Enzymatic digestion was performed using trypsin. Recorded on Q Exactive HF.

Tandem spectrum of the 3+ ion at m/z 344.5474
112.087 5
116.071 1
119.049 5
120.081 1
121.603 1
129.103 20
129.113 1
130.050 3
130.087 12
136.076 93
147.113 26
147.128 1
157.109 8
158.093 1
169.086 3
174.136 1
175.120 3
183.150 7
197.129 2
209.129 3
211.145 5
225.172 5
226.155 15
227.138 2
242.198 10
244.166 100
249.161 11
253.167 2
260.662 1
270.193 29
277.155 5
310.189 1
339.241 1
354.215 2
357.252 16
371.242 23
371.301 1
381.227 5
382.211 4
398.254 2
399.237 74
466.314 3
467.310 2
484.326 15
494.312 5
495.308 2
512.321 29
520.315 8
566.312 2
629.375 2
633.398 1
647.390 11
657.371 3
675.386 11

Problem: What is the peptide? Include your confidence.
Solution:
* LLERYIPK: 90%

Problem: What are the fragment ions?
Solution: 112.087 (immonium R-NH3); 129.103 (y1-H2O); 129.113 (immonium R); 130.087 (y1-NH3); 136.076 (immonium Y); 147.113 (y1); 183.150 (internal IP-CO); 211.145 (internal IP); 226.155 (y2-H2O); 227.138 (y2-NH3); 244.166 (y2); 249.161 (internal YI-CO); 260.662 (y4²⁺); 277.155 (internal YI); 339.241 (y3-H2O); 357.252 (y3); 381.227 (internal LER-H2O); 399.237 (internal LER); 484.326 (a4); 494.312 (b4-H2O); 512.321 (b4); 520.315 (y4); 647.390 (a5); 657.371 (b5-H2O); 675.386 (b5)

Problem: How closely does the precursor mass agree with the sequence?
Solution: Calc. m/z 344.5464, error +2.8 ppm.

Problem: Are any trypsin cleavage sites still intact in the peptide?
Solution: 1 (after R4).

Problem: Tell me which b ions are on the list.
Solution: b4 and b5.